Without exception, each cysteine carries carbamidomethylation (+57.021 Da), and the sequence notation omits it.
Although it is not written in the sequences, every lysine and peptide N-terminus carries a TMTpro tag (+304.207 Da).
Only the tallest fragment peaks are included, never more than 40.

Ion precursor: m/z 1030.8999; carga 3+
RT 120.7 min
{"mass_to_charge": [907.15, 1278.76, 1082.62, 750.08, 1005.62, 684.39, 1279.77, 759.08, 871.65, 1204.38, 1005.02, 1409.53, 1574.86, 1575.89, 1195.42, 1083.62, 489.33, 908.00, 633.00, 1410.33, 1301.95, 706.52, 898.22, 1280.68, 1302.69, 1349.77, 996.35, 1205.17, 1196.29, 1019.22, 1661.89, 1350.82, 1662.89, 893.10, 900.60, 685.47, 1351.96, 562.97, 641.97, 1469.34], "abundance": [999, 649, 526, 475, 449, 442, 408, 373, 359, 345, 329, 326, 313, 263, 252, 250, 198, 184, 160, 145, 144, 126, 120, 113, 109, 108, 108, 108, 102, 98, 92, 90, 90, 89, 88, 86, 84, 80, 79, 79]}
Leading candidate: AIPTVNHSGTFSPQAPVPTTVPVVDVR
Match probability: 99%
Theoretical neutral mass: 3089.6834 Da
Mass error: -1.8 ppm
Matched intensity: 80%
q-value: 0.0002
From protein: Serine/threonine-protein kinase N2 (PKN2, Q16513)
Measured neutral mass: 3089.678 Da
Order not shown by the fragments: A1-I2, P3-N6, H7-S8, G9-T10, P13-Q14, P16-V17, P18-V21, P22-V23, V24-D25, V26-R27
Labelled peaks: 489.33 = b2; 562.97 = b8 2+; 633.00 = b10-H2O 2+; 641.97 = b10 2+; 684.39 = y6; 685.47 = y6 isotope; 706.52 = b11-H2O 2+; 759.08 = b12 2+; 871.65 = b14 2+; 898.22 = b15-H2O 2+; 900.60 = b6; 907.15 = b15 2+; 996.35 = b17-H2O 2+ or b17-NH3 2+; 1005.02 = b17 2+; 1082.62 = y10; 1083.62 = y10 isotope; 1195.42 = b21-H2O 2+; 1204.38 = b21 2+; 1278.76 = y12; 1279.77 = y12 isotope; 1301.95 = y25 2+; 1302.69 = b23 2+; 1349.77 = y13; 1350.82 = y13 isotope; 1409.53 = b25 2+; 1574.86 = y15; 1575.89 = y15 isotope; 1661.89 = y16; 1662.89 = y16 isotope

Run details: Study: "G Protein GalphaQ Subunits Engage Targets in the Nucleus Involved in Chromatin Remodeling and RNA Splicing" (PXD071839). Sampled organism(s): Homo sapiens. Conditions of this sample: strain: HEK293A; material: cells; extract: streptavidin pulldown of biotinylated proteins; multiplexed conditions: Galphaq(Q209L)-TurboID, Galphaq(wild type)-TurboID, TurboID-CaaX control. The digestion used trypsin. Mass spectrometer Orbitrap Fusion, fragmentation CID. Fragment m/z values are accurate only to about 0.5.